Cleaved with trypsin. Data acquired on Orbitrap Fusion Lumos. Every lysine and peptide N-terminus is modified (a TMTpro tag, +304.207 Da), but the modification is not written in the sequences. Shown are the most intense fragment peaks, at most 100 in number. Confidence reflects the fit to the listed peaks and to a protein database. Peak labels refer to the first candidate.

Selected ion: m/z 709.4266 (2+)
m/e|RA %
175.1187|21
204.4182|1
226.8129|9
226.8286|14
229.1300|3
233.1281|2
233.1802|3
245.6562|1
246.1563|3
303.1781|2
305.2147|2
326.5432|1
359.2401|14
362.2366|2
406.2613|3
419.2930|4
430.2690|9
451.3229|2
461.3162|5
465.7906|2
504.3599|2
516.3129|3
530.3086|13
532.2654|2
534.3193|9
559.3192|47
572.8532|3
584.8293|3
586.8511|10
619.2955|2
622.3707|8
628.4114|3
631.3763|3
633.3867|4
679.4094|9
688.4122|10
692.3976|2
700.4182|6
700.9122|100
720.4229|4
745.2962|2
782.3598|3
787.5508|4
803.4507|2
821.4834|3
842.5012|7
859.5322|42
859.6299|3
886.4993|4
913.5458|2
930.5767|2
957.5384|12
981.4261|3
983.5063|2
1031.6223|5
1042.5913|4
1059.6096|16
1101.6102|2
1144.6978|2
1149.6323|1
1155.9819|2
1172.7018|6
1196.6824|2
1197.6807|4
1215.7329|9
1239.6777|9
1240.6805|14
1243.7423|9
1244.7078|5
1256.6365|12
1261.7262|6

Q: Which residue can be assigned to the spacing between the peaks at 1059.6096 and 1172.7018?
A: A difference of 113.0922 is observed; it matches leucine or isoleucine (L/I), residue mass 113.0841.

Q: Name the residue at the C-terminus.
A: Arginine, R.

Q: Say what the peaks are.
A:
175.12,y1+
246.16,y2+
359.24,y3+
559.32,y5+
886.50,y8+
957.54,y9+
461.32,b1+
859.53,b5+
430.27,b5++
930.58,b6+
465.79,b6++
1059.61,b7+
530.31,b7++
1172.70,b8+
586.85,b8++
1243.74,b9+
622.37,b9++
229.13,y2-NH3+
628.41,b3-NH3+
842.50,b5-NH3+
913.55,b6-NH3+
1042.59,b7-NH3+
504.36,a2+
1031.62,a7+
1144.70,a8+
1215.73,a9+
700.42,prec-H2O++
700.91,prec-NH3++
305.21,whole tag

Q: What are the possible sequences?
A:
  RALVDAELAR - 0.99